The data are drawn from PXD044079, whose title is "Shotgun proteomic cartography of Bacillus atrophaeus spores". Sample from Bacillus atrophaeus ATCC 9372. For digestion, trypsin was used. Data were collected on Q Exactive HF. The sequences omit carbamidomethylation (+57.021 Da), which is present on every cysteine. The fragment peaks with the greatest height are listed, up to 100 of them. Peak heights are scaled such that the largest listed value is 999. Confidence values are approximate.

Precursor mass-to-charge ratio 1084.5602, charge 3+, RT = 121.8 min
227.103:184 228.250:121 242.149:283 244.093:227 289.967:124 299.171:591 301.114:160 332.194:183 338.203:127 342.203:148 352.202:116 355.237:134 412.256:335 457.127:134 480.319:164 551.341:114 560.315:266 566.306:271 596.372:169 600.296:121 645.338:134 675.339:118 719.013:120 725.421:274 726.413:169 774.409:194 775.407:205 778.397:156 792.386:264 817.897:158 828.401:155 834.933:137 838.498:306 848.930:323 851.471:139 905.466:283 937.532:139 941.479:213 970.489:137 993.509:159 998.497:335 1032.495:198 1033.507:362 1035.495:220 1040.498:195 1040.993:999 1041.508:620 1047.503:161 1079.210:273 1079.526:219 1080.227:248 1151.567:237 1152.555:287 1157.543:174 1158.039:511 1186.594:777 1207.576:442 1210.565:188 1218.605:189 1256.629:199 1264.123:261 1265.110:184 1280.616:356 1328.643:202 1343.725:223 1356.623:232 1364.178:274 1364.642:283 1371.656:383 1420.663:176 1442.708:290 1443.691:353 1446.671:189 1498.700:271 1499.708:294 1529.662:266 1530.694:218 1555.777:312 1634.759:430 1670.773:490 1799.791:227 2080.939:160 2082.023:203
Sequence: GLQLLAELVFSPALEGDAFQSQYVN[Deamidated]QEKR (prob. 95%)
Formula: C146H227N37O47
Calculated monoisotopic mass: 3250.6510 Da
Error: +2.4 ppm
Share of listed intensity explained: 36%
Bond coverage: 16 of 28
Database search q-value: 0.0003
Protein: Metalloprotease (BATR1942_06230, A0ABM5LWT2)
Taxon: Bacillus atrophaeus
Precursor neutral mass: 3250.659 Da
Fragment matches:
ion	m/z
y4	560.315
y5	675.339
y6	774.409
y9	1152.555
y10	1280.616
y12	1498.700
y14	1670.773
y15	1799.791
y18++	1040.993
y20++	1158.039
y21++	1207.576
y22++	1264.123
y23++	1328.643
y24++	1364.178
b3	299.171
b4	412.256
b6	596.372
b7	725.421
b8	838.498
y8-H2O	1047.503
y18-NH3++	1032.495
internal GDA	244.093
internal ELV	342.203
y12 M+1	1499.708